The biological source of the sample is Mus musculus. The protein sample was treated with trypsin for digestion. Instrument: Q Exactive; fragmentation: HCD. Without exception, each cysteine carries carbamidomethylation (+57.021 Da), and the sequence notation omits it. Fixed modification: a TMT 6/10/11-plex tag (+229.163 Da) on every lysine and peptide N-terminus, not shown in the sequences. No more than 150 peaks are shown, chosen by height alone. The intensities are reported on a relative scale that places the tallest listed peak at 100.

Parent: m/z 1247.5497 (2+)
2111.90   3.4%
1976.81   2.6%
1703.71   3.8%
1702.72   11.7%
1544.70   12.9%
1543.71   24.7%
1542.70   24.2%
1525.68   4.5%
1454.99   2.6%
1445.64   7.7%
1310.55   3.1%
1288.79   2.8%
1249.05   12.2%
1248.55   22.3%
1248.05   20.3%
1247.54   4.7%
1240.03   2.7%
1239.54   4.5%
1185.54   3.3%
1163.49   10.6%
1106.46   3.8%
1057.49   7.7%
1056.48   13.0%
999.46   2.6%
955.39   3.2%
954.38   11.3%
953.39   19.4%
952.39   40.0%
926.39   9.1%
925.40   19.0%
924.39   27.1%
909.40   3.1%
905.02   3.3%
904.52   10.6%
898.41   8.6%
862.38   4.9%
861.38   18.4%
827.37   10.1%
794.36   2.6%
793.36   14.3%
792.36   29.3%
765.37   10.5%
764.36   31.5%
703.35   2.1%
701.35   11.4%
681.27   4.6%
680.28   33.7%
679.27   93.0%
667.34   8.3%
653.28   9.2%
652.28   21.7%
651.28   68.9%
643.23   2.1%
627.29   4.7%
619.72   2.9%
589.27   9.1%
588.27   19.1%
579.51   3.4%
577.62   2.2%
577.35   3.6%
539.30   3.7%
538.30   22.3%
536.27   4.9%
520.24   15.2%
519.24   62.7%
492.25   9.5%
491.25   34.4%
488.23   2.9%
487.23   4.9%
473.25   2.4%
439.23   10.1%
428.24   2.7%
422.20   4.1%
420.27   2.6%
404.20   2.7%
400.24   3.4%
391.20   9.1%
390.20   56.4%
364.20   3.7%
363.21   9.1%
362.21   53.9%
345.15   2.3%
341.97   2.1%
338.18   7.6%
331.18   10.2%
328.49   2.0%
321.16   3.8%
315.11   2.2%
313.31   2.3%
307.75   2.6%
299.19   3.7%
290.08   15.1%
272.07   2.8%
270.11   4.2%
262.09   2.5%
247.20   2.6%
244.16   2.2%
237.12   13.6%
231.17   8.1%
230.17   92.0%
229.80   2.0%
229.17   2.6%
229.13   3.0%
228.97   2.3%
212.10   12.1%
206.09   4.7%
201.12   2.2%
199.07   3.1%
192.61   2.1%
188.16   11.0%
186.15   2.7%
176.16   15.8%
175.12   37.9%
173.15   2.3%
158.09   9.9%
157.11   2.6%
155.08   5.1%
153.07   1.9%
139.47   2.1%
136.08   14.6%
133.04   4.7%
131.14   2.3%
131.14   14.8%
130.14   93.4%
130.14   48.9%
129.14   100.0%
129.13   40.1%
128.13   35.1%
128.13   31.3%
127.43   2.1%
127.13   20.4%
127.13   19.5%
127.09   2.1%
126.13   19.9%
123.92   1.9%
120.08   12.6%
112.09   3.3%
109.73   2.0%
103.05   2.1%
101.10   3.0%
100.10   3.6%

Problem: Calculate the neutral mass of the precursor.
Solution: A neutral mass of 2493.085 Da follows from (m/z − 1.00728) × 2.

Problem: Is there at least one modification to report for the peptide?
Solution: No modification to report.

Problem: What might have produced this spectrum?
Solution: CECICPGGFQGTACEVTYR
Probability correct: 0.99
Alternative assignments: nothing close

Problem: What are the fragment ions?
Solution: {"112.09": "imm. R-NH3", "120.08": "imm. F", "126.13": "tag reporter", "127.09": "internal PG-CO", "127.13": "tag reporter", "127.13": "tag reporter", "128.13": "tag reporter", "128.13": "tag reporter", "129.13": "tag reporter", "129.14": "tag reporter", "130.14": "tag reporter", "130.14": "tag reporter", "131.14": "tag reporter", "131.14": "tag reporter", "133.04": "imm. C(cam)", "136.08": "imm. Y", "155.08": "internal PG", "157.11": "y1-H2O", "158.09": "y1-NH3", "175.12": "y1", "201.12": "internal VT", "212.10": "internal PGG", "230.17": "tag ion", "231.17": "tag ion isotope", "262.09": "internal EC-CO", "272.07": "internal EC-H2O", "290.08": "internal EC", "315.11": "internal CPG", "321.16": "y2-NH3", "338.18": "y2", "362.21": "a1", "363.21": "a1 isotope", "390.20": "b1", "391.20": "b1 isotope", "422.20": "y3-NH3", "439.23": "y3", "487.23": "internal PGGFQ", "488.23": "internal PGGFQ isotope", "491.25": "a2", "492.25": "a2 isotope", "519.24": "b2", "520.24": "b2 isotope", "538.30": "y4", "539.30": "y4 isotope", "651.28": "a3", "652.28": "a3 isotope", "667.34": "y5", "679.27": "b3", "680.28": "b3 isotope", "764.36": "a4", "765.37": "a4 isotope", "792.36": "b4", "793.36": "b4 isotope", "794.36": "b4 2nd isotope", "827.37": "y6", "898.41": "y7", "924.39": "a5", "925.40": "a5 isotope", "952.39": "b5", "953.39": "b5 isotope", "999.46": "y8", "1056.48": "y9", "1057.49": "y9 isotope", "1106.46": "b7", "1163.49": "b8", "1247.54": "parent++", "1310.55": "b9", "1445.64": "y13", "1525.68": "y14-NH3", "1542.70": "y14", "1543.71": "y14 isotope", "1544.70": "y14 2nd isotope", "1702.72": "y15", "1703.71": "y15 isotope"}

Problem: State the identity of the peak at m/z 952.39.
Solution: The ion b5 accounts for m/z 952.39: the first 5 residues (CECIC), charge 1+.

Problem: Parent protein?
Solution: Complement component C8 beta chain (C8b, Q8BH35), residues 520 to 538.

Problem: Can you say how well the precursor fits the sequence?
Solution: Computed m/z 1247.5447, giving +4.0 ppm error.